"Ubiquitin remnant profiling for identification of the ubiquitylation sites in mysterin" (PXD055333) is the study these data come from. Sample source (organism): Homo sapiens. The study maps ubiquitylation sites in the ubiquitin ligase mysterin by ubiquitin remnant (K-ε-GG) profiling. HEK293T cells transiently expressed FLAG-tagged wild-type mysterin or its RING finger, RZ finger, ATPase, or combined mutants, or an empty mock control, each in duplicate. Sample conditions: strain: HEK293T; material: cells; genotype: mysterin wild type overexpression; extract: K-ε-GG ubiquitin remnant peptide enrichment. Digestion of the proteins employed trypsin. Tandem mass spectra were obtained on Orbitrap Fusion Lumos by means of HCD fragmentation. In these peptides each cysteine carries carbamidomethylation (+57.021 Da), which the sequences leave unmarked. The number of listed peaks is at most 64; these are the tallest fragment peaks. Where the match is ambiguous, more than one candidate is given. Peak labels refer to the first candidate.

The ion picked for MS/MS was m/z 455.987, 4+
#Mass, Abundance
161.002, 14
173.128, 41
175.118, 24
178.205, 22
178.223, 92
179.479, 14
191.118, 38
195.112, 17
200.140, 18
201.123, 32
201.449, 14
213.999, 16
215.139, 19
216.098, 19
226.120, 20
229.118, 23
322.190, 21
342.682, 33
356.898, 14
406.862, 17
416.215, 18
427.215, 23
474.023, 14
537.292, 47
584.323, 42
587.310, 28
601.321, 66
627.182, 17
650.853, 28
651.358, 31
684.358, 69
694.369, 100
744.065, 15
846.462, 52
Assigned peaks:
y1+ +R	175.118
y6++	416.215
y7++ +K[GG]	537.292
y8++ +Q	601.321
y9++ +V	650.853
y10++ +S	694.369
a2+	191.118
y9++ 13C	651.358
Proposed peptide: AFSQSVQK[GG]IREEER, probability 0.90
Mods: a diglycine remnant of ubiquitin on K8; Molecular formula: C76H125N25O27; Monoisotopic mass: 1819.9177 Da; From protein: ATP-binding cassette sub-family C member 5 (ABCC5, O15440); Taxon: Homo sapiens